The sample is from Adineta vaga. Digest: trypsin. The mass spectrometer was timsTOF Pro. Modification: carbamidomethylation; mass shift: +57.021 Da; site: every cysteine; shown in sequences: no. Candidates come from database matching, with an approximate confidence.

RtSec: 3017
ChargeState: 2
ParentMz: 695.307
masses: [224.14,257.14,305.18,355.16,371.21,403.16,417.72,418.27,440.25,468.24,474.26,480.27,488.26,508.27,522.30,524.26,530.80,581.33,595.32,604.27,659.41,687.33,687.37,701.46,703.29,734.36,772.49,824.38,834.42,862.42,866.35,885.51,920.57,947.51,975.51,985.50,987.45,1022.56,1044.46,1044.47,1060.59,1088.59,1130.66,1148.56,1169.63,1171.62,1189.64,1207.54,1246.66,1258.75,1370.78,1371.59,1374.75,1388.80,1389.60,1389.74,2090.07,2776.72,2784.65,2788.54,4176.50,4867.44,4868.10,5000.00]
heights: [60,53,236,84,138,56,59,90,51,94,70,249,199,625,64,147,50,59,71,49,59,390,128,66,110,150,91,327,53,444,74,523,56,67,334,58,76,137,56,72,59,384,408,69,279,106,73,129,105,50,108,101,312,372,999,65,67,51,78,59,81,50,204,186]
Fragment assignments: 524.26 (y3), 687.33 (y4), 824.38 (y5), 987.45 (y6), 1044.47 (y7), 1207.54 (y8), 604.27 (y8++), 403.16 (b4), 703.29 (b6), 866.35 (b7), 1389.60 (p)
Possible identities:
- [Gln->pyro-Glu]-QAYGYHYWYR (90%)
Modifications: cyclisation to pyroglutamate on the N-terminus; Formula: C69H80N16O16; Calculated monoisotopic mass: 1388.5938 Da; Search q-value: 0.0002; Measured neutral mass: 1388.599 Da